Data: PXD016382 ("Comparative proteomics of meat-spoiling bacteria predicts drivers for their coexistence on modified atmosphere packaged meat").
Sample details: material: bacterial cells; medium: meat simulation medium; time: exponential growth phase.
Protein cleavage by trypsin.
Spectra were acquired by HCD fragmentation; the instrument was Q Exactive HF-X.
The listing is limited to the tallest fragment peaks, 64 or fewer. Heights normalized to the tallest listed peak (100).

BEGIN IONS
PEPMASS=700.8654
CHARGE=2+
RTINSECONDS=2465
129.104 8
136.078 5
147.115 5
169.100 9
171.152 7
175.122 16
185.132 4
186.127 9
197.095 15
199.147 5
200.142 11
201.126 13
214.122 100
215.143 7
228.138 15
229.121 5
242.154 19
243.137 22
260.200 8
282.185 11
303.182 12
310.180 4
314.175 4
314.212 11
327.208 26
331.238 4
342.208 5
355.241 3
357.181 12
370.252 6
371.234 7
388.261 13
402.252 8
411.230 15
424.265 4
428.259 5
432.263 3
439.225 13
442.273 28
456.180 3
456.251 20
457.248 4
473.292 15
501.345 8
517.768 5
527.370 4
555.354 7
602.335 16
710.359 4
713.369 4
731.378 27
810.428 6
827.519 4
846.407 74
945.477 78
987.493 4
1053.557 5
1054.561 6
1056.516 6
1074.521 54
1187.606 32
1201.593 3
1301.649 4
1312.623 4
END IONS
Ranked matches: {"VNLEVDEEAVQR": "99%"}
Mods: none | Mass error: +15.6 ppm | Cleavages seen: 11 of 11 | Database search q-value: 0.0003 | Protein: RNA helicase transcriptional accessory protein (tex, A0A1D2LP95) | Precursor neutral mass: 1399.716 Da | Order not fixed by the main ion series: none
Fragment ions:
175.122 y1
186.127 a2
197.095 b2-NH3
200.142 internal NL-CO
201.126 internal EV-CO
214.122 b2
215.143 internal LE-CO
228.138 internal NL
229.121 internal EV
243.137 internal LE
303.182 y2
310.180 b3-NH3
327.208 b3
342.208 internal LEV
357.181 internal NLE
402.252 y3
428.259 a4
439.225 b4-NH3
456.251 b4
473.292 y4
602.335 y5
713.369 y6-H2O
731.378 y6
846.407 y7
945.477 y8
1056.516 y9-H2O
1074.521 y9
1187.606 y10
1301.649 y11